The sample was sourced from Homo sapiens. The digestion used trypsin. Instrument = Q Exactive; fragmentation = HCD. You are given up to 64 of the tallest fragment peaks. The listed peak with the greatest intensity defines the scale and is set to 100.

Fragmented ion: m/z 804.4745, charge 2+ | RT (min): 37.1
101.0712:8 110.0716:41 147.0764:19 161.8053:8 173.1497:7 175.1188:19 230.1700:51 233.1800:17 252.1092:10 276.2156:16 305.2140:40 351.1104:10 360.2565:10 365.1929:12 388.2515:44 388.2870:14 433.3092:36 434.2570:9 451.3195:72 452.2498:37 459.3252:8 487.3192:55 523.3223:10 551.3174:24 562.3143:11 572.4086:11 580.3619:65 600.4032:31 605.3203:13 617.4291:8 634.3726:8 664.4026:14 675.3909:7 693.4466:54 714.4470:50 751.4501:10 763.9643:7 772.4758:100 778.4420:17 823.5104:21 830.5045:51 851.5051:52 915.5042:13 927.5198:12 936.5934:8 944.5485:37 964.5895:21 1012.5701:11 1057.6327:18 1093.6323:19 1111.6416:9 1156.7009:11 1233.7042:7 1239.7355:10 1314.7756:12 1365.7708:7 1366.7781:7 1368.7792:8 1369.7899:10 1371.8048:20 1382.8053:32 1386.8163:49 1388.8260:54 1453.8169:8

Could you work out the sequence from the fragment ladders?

In neutral form, the 2+ precursor at m/z 804.4745 has a mass of 1606.934 Da.

y-ion ladder, read starting at the C-terminus, from H2O plus a proton (19.018):
y1 451.3195: +432.3017 = K(+304.21)
y2 580.3619: +129.0424 = E
y3 693.4466: +113.0847 = L/I
y4 830.5045: +137.0579 = H
y5 944.5485: +114.0440 = N
y6 1057.6327: +113.0842 = L/I
y7 1156.7009: +99.0682 = V
Gap between the last y ion and the whole peptide (MH+): 451.24 = M(+15.99) with the terminal +304.21

b ions read from the N-terminal end; the starting point is a proton (1.007):
b1 452.2498: +451.2425 = M(+15.99) with the terminal +304.21
b2 551.3174: +99.0676 = V
b3 664.4026: +113.0852 = L/I
b4 778.4420: +114.0394 = N
b5 915.5042: +137.0622 = H
The gap from the last b ion to the whole peptide (MH+, less water) is 674.43, which corresponds to residues left unassigned

Answer: the peptide is (+304.21)-M(+15.99)VINHLEK(+304.21), with calculated mass 1606.936 Da. The ladders do not distinguish L from I.

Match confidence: 0.99
Labelled peaks: y1 451.32 | y2 580.36 | y3 693.45 | y4 830.50 | y5 944.55 | y6 1057.63 | y7 1156.70 | b1 452.25 | b2 551.32 | b3 664.40 | b4 778.44 | b5 915.50 | y1-18 433.31 | y5-17 927.52 | b2-64 487.32 | b3-64 600.40 | b4-64 714.45 | b5-64 851.51 | b6-64 964.59 | b7-64 1093.63 | a2 523.32 | prec-64^2 772.48 | internal INH 365.19 | H immonium 110.07 | tag ion 305.21